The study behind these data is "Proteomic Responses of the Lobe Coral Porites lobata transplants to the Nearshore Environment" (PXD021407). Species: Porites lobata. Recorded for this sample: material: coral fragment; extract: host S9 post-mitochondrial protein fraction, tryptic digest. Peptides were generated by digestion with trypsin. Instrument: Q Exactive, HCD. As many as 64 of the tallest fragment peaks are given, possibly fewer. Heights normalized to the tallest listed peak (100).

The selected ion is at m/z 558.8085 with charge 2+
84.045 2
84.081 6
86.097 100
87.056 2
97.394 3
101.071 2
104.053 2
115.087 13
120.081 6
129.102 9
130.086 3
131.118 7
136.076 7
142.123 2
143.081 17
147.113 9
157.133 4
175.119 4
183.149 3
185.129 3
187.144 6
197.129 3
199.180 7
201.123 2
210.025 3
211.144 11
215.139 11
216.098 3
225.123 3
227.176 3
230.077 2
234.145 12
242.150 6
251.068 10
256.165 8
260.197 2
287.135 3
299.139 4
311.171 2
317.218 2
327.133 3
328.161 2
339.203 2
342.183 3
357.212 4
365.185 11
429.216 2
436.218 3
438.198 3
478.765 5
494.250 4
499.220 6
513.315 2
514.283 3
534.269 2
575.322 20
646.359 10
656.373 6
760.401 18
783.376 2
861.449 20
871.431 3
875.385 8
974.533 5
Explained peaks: 147.113 is y(1) +K, 234.145 is y(2) +S, 365.185 is y(3) +M, 575.322 is y(5) +PI, 646.359 is y(6) +A, 760.401 is y(7) +N, 861.449 is y(8) +T, 974.533 is y(9) +L, 143.081 is b(2) +AA, 256.165 is b(3) +L, 357.212 is b(4) +T, 129.102 is y(1)-H2O, 130.086 is y(1)-NH3, 478.765 is y(9)-H2O^2+, 514.283 is y(10)-H2O^2+, 339.203 is b(4)-H2O, 115.087 is a(2), 157.133 is int AL-CO, 183.149 is int PI-CO, 185.129 is int AL, 187.144 is int LT-CO, 197.129 is int LT-H2O, 211.144 is int PI, 215.139 is int LT, 216.098 is int TN, 287.135 is int TNA, 342.183 is int PIM, 429.216 is int PIMS, 84.081 is imm(K-NH3), 86.097 is imm(L/I), 87.056 is imm(N), 104.053 is imm(M)
Peptide: AALTNAPIMSK - 0.99
Modifications: none
Molecular formula: C48H85N13O15S
Precursor mass error: +1.4 ppm
Intensity explained: 73%
Bond coverage: 8 of 10
Protein match: Actin-related protein 2/3 complex subunit 5 (PLOB_00020133, A0ABN8RIJ8)
Measured neutral mass: 1115.602 Da
Order taken from the database: P7-I8